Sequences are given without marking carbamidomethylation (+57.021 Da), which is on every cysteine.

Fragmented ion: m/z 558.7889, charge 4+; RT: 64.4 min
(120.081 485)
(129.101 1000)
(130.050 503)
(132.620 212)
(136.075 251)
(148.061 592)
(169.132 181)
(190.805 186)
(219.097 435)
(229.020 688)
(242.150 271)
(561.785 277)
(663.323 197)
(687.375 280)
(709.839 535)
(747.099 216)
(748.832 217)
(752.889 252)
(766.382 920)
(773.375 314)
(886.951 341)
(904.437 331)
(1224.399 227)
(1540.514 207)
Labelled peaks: y_1 +E 148.061, y_2 +A 219.097, b_2++ +KK 129.101, b_12++ 709.839, b_13++ +I 766.382, b_16++ +VAA 886.951, y_1-H2O 130.050, internal-IQ 242.150, imm. Y 136.075
Rank 1: KKSTDHPKYSDMIVAAIQAE (confidence 0.90)
Mods: none
Elemental formula: C97H158N26O32S
Monoisotopic mass: 2231.1256 Da
Mass error: +0.4 ppm
Explained intensity: 53%
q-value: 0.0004
Protein: Histone H1.0 (H1-0, P07305)
Taxon: Homo sapiens
Observed mass: 2231.126 Da
Order not shown by the fragments: S3-M12, V14-A16, I17-Q18

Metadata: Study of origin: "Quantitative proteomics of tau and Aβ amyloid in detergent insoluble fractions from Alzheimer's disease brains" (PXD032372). Sample source (organism): Homo sapiens. 1% sarkosyl extraction of frontal cortex, 100,000g pellet, trypsin or Lys-N digestion, stable isotope labelled standards, label-free LC-MS/MS on Orbitrap. Enzyme used for proteolysis: Lys-N. Precursors were fragmented using HCD; instrument: Orbitrap Eclipse.